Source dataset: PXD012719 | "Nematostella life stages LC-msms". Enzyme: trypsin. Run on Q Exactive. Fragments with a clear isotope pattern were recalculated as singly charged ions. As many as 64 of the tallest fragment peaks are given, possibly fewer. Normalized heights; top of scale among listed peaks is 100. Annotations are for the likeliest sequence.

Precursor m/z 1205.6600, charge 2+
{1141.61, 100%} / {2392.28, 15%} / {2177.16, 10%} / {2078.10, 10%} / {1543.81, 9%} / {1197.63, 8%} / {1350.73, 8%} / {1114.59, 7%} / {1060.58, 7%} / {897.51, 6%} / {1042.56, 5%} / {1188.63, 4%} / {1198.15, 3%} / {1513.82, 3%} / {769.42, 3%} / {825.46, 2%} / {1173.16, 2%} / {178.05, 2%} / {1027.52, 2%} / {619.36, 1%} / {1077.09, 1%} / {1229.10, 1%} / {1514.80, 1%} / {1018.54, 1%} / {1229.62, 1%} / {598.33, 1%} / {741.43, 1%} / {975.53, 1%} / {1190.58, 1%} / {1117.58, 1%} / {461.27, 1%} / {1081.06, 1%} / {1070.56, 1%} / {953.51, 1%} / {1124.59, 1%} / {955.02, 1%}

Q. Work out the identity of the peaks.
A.
mz,ion
461.27,y4
598.33,y5
769.42,b8
825.46,y7
897.51,b9
955.02,y17-NH3^2+
975.53,b18^2+
1027.52,y9
1042.56,b10-H2O
1060.58,b10
1077.09,y20^2+
1141.61,y21^2+
1350.73,y12
1513.82,y13
2078.10,b19
2177.16,b20

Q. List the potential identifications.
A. KEGGLGNLKYPLLSDINHQVSK
Probability: 0.99
Next best: -

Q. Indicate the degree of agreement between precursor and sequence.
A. Since the calculated m/z is 1205.6581, the error works out to +1.6 ppm.

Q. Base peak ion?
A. The signal at m/z 1141.61 is annotated y21^2+: the last 21 residues (EGGLGNLKYPLLSDINHQVSK), charge 2+.

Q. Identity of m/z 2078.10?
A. The peak at m/z 2078.10 is assigned to b19, which represents the first 19 residues (KEGGLGNLKYPLLSDINHQ), charge 1+.

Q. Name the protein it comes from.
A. thioredoxin-dependent peroxiredoxin (NEMVEDRAFT_v1g188090, A7SC77), residues 140 to 161; number of other genes with the same peptide: 1.